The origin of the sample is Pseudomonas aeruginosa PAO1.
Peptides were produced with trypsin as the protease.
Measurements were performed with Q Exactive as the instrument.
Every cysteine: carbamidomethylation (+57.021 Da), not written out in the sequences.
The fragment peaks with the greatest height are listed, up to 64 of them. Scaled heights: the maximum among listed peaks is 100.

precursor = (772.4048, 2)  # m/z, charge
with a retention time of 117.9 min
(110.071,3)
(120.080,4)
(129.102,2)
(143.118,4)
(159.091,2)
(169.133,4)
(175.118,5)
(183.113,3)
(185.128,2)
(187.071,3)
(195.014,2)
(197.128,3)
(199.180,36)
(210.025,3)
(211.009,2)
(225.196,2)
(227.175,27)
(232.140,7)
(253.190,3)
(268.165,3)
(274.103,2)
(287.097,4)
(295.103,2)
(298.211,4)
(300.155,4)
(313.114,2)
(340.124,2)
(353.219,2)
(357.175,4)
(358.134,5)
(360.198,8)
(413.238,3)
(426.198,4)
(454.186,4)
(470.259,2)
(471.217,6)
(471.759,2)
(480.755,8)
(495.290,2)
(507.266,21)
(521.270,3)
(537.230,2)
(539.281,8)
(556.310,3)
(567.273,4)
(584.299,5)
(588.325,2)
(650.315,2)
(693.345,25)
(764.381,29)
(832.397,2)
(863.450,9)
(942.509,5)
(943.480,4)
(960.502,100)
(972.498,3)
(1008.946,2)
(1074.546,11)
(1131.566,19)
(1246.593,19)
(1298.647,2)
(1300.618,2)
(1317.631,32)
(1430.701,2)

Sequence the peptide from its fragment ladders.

Taking the precursor at m/z 772.4048 with its charge of 2+, we get a neutral mass of 1542.795 Da.

y ladder, starting at 19.018 for water plus a proton, read from the C-terminus:
y1 175.118: +156.100 = R
y2 232.140: +57.022 = G
y3 360.198: +128.058 = Q
y4 507.266: +147.068 = F
y5 693.345: +186.079 = W
y6 764.381: +71.036 = A
y7 863.450: +99.069 = V
y8 960.502: +97.052 = P
y9 1074.546: +114.044 = N
y10 1131.566: +57.020 = G
y11 1246.593: +115.027 = D
y12 1317.631: +71.038 = A
y13 1430.701: +113.070 = L/I
Interval from the last y ion to the full peptide (MH+): 113.10 = L/I

The b ladder begins at 1.007 (a proton) and is read from the N-terminus:
b2 227.175: +226.168 = tentatively L/I + L/I
b3 298.211: +71.036 = A
b4 413.238: +115.027 = D
b5 470.259: +57.021 = G
b6 584.299: +114.040 = N

The matched peptide reads ILADGNPVAWFQGR and has a calculated mass of 1542.794 Da. Telling L from I takes more than these masses.

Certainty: secure, 99%
Explained peaks: 120.08 imm F | 159.09 imm W | 169.13 int. PV-CO | 175.12 y1 | 185.13 int. LA | 187.07 int. AD | 197.13 int. PV | 199.18 a2 | 227.18 b2 | 232.14 y2 | 268.17 int. PVA | 287.10 int. DGN | 298.21 b3 | 300.16 int. LAD | 357.18 int. LADG | 358.13 int. ADGN | 360.20 y3 | 413.24 b4 | 470.26 b5 | 480.76 y8 2+ | 507.27 y4 | 556.31 a6 | 567.27 b6-NH3 | 584.30 b6 | 650.32 y12-H2O 2+ | 693.35 y5 | 764.38 y6 | 863.45 y7 | 943.48 y8-NH3 | 960.50 y8 | 1074.55 y9 | 1131.57 y10 | 1246.59 y11 | 1317.63 y12 | 1430.70 y13